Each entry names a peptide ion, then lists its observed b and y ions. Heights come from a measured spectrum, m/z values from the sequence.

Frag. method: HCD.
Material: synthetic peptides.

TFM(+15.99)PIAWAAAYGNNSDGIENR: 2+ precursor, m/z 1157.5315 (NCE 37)
175.119 12 y1
249.123 6 b2
289.162 25 y2
396.159 13 b3
418.204 4 y3
588.310 100 y5
1018.455 4 y9
1075.476 21 y10
1238.540 18 y11
1309.577 16 y12
1380.614 14 y13
1451.651 17 y14
1637.730 6 y15
1708.767 5 y16

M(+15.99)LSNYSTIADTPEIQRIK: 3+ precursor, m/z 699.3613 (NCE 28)
147.113 13 y1
261.127 74 b2
348.159 18 b3
416.298 5 y3
442.272 39 y7 2+
492.795 29 y8 2+
544.357 6 y4
550.309 4 y9 2+
585.828 24 y10 2+
625.265 14 b5
642.370 17 y11 2+
657.441 7 y5
692.893 14 y12 2+
736.409 47 y13 2+
817.941 36 y14 2+
874.963 25 y15 2+
883.536 70 y7
918.479 100 y16 2+
975.021 6 y17 2+
984.584 31 y8
1099.611 20 y9
1170.648 28 y10

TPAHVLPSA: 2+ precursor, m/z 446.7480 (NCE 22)
177.087 4 y2
199.108 2 b2
270.145 1 b3
274.140 84 y3
310.182 7 b6 2+
358.708 19 b7 2+
387.224 7 y4
396.224 3 y8 2+
402.224 21 b8 2+
407.204 3 b4
506.272 13 b5
619.356 100 b6
623.351 1 y6
694.388 2 y7
716.409 3 b7
791.441 1 y8
803.441 12 b8

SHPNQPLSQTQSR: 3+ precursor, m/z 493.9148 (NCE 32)
175.119 3 y1
218.601 1 b4 2+
225.098 21 b2
246.132 1 y4 2+
262.151 4 y2
282.630 14 b5 2+
322.151 2 b3
331.156 12 b6 2+
353.678 1 y6 2+
387.698 2 b7 2+
390.210 8 y3
431.214 2 b8 2+
436.194 6 b4
458.746 5 y8 2+
491.257 26 y4
564.253 87 b5
619.316 24 y5
661.305 1 b6
706.348 100 y6
774.389 4 b7
819.432 7 y7
861.421 1 b8
916.485 7 y8

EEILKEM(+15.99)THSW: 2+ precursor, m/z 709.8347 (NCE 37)
205.097 21 y1
259.092 100 b2
292.129 18 y2
372.177 21 b3
429.188 16 y3
530.236 7 y4
806.314 8 y6
934.409 11 y7
1047.493 7 y8

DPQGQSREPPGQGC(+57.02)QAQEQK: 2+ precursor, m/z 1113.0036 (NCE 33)
275.171 4 y2
404.214 3 y3
532.273 3 y4
603.310 3 y5
850.394 3 y15 2+
898.401 17 b8
911.400 2 b17 2+
942.935 7 y17 2+
948.420 3 y8
995.454 3 b9
1055.490 100 y19 2+
1230.553 2 y11
1277.587 2 b12
1327.606 14 y12

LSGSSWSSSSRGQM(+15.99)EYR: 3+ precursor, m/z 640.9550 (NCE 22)
201.123 32 b2
258.145 1 b3
338.182 3 y2
345.177 6 b4
432.209 3 b5
565.256 4 y9 2+
608.772 11 y10 2+
618.288 3 b6
652.288 32 y11 2+
745.328 30 y12 2+
788.844 29 y13 2+
792.341 3 b15 2+
792.352 3 b8
832.360 11 y14 2+
860.871 100 y15 2+
904.387 70 y16 2+

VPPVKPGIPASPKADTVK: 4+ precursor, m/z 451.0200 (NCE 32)
147.113 40 y1
197.128 48 b2
246.181 4 y2
294.181 7 b3
338.526 22 y10 3+
347.229 19 y3
379.724 22 y7 2+
423.240 14 y8 2+
462.256 6 y4
470.277 21 y14 3+
507.285 100 y10 2+
533.293 14 y5
535.651 68 y16 3+
568.001 37 y17 3+
640.864 86 y13 2+
661.388 9 y6
704.912 31 y14 2+
758.441 32 y7
845.473 16 y8
916.510 8 y9
1013.563 50 y10
1280.721 5 y13

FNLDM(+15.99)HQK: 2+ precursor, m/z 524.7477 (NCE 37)
147.113 13 y1
262.119 100 b2
275.171 23 y2
280.136 4 y4 2+
337.650 6 y5 2+
375.203 4 b3
394.192 11 y6 2+
412.230 42 y3
451.213 5 y7 2+
559.266 38 y4
674.293 49 y5
774.324 1 b6
787.377 37 y6
901.420 14 y7